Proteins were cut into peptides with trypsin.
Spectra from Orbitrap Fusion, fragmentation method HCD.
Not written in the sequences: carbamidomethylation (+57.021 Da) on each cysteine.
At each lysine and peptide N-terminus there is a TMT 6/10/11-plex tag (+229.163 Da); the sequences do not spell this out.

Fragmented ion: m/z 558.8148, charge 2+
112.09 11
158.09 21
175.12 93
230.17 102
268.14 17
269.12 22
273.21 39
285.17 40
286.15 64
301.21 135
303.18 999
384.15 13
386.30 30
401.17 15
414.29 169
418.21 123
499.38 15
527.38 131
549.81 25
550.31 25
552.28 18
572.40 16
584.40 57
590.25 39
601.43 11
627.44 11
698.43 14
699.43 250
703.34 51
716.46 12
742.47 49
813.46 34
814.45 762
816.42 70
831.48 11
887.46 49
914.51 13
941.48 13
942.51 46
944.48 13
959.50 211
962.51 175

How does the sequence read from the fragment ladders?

Precursor m/z = 558.8148, charge = 2+, neutral mass = 1115.615 Da.

y ladder from the C-terminus, baseline water + proton = 19.018:
y1 175.12: +156.10 = R
y2 303.18: +128.06 = Q
y3 418.21: +115.03 = D
y5 590.25: +172.04 = a gap (could be D + G, in either order)
y6 703.34: +113.09 = L/I
y7 816.42: +113.08 = L/I
Step from the last y ion to MH+: 300.20 = A with the terminal +229.16

Reading the b ions from the N-terminus, with a proton (1.007) as the start:
b1 301.21: +300.20 = A with the terminal +229.16
b2 414.29: +113.08 = L/I
b3 527.38: +113.09 = L/I
b4 584.40: +57.02 = G
b5 699.43: +115.03 = D
b6 814.45: +115.02 = D
b7 942.51: +128.06 = Q
The last b ion falls 156.10 short of MH+ minus water, which corresponds to R

For the matched peptide, ALLGDDQR, the calculated mass is 1115.614 Da. The steps do not tell L from I, so the letters chosen there are not shown by the ladders.

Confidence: highly likely
Peaks accounted for:
  175.12 y1
  303.18 y2
  418.21 y3
  590.25 y5
  703.34 y6
  816.42 y7
  301.21 b1
  414.29 b2
  527.38 b3
  584.40 b4
  699.43 b5
  814.45 b6
  942.51 b7
  158.09 y1-NH3
  285.17 y2-H2O
  286.15 y2-NH3
  273.21 a1
  386.30 a2
  499.38 a3
  914.51 a7
  549.81 p-H2O 2+
  550.31 p-NH3 2+
  112.09 immonium R-NH3
  230.17 tag ion